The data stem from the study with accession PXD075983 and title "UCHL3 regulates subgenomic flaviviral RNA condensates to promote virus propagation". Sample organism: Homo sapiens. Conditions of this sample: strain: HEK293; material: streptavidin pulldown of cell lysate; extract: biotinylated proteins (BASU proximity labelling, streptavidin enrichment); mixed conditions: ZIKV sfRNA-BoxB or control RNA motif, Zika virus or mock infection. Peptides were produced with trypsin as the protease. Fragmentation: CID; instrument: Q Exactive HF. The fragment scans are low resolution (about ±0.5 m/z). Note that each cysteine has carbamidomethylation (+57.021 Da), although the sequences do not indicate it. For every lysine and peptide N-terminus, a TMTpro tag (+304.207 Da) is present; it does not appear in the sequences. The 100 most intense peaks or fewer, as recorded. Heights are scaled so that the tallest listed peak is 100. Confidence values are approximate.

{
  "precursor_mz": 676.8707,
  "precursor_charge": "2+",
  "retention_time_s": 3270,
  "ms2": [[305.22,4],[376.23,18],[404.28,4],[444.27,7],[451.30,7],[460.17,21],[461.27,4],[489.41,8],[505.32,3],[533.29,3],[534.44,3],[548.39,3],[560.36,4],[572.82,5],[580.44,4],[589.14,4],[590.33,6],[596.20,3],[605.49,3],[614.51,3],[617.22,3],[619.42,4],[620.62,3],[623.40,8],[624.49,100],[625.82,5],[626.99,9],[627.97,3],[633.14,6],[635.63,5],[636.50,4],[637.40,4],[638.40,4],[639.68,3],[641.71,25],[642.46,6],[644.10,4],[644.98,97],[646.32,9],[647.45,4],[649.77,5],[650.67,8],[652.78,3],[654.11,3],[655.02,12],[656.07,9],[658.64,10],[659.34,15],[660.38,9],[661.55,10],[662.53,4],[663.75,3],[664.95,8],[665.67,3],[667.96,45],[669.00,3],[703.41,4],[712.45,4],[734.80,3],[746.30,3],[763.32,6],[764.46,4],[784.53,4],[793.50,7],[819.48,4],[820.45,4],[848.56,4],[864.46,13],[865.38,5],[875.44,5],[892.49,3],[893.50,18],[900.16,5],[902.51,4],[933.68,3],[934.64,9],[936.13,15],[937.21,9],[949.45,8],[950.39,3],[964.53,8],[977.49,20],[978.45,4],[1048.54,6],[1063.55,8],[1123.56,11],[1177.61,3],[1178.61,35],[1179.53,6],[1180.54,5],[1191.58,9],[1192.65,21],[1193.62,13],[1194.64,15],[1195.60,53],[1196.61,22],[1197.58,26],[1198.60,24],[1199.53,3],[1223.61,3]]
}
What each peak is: 460.17 is y4; 763.32 is y7; 864.46 is y8; 977.49 is y9; 376.23 is b1; 590.33 is b3; 764.46 is b5; 893.50 is b6; 964.53 is b7; 1063.55 is b8; 1178.61 is b9; 875.44 is b6-H2O; 489.41 is b2 or y9²⁺; 659.34 is y6-NH3 or b4-H2O; 667.96 is p-H2O²⁺; 865.38 is y8 iso1; 978.45 is y9 iso1; 1179.53 is b9 iso1
Peptide call: AITSSEAVDR, probability 0.99
Chemical formula: C50[13C]7H98N14[15N]2O21 | Calculated mass: 1351.7268 Da | Explained intensity: 24% | Cleavages seen: 8 of 9 | Protein match: RNA-binding protein 48 (RBM48, Q5RL73) | Location: 264-273 | Order not fixed by the main ion series: none